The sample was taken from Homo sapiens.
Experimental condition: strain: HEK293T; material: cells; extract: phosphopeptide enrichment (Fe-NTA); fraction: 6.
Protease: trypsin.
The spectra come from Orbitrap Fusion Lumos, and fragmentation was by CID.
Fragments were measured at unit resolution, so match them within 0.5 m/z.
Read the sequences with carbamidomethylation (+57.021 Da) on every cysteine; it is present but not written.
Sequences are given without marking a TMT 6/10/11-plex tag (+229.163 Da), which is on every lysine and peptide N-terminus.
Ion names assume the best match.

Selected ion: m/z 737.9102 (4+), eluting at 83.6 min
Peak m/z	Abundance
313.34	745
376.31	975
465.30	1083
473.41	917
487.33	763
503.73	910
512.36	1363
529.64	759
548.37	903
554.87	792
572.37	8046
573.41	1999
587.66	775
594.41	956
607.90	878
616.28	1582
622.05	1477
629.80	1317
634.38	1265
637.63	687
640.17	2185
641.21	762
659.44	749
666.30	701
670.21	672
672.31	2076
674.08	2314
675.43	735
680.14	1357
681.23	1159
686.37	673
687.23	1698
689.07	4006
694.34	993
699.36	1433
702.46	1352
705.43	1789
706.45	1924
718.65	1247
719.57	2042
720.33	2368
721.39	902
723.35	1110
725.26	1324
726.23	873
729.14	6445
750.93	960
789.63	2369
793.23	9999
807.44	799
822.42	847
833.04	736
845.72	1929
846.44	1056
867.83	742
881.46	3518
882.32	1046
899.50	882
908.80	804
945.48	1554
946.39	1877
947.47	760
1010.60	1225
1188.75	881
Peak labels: 376.31: y1+; 465.30: y4++; 572.37: y3+; 573.41: y3+ iso1; 594.41: y6++; 659.44: b9-H2O++; 686.37: y8++; 725.26: b10++; 750.93: y9++; 789.63: b11++; 807.44: y10++; 881.46: b13++; 946.39: b14++; 1010.60: b15++
Rank 1: T[Phospho]LPQQESLEIELAEEKPVK
Conf.: weak
Close rivals: TLPQQES[Phospho]LEIELAEEKPVK [very weak]
Localization is not certain.